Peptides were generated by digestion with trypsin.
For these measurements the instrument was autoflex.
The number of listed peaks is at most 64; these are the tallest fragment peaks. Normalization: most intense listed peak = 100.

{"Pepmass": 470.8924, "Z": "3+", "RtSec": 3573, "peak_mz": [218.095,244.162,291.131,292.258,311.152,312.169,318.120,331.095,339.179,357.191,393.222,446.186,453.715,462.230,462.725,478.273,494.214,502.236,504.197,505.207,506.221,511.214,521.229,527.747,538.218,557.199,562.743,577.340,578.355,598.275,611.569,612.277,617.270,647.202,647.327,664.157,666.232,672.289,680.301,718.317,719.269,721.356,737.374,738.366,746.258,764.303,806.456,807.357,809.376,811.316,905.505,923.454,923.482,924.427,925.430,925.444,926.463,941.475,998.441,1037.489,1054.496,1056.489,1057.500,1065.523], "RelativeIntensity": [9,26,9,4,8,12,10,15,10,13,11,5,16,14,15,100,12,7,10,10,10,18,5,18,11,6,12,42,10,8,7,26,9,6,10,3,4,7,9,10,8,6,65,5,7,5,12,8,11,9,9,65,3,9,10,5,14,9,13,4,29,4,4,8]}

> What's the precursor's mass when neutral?
It is 1409.655 Da, since (m/z − 1.00728) × 3 gives that value.

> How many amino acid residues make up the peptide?
The peptide has 11 residues.

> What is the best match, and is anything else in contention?
GIWMWC(+57.02)VPHPK
Confidence: 99%
Could also be: nothing close

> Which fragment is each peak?
244.162: y2, 339.179: b3-H2O, 357.191: b3, 446.186: int(WC(+57.02)V), 453.715: y7-NH3(2+), 462.230: y7(2+), 478.273: y4, 494.214: int(C(+57.02)VPH), 527.747: y8(2+), 577.340: y5, 612.277: y9-NH3(2+), 737.374: y6, 923.454: y7, 1054.496: y8

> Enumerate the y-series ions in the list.
y2, y4, y5, y6, y7 and y8.

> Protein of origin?
Guanylate-binding protein 1 (GBP1, P32455), residues 77 to 87 (shared; other genes: 2).

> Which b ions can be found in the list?
b3.

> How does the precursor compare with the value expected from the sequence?
A theoretical m/z of 470.8985 puts the error at -13.0 ppm.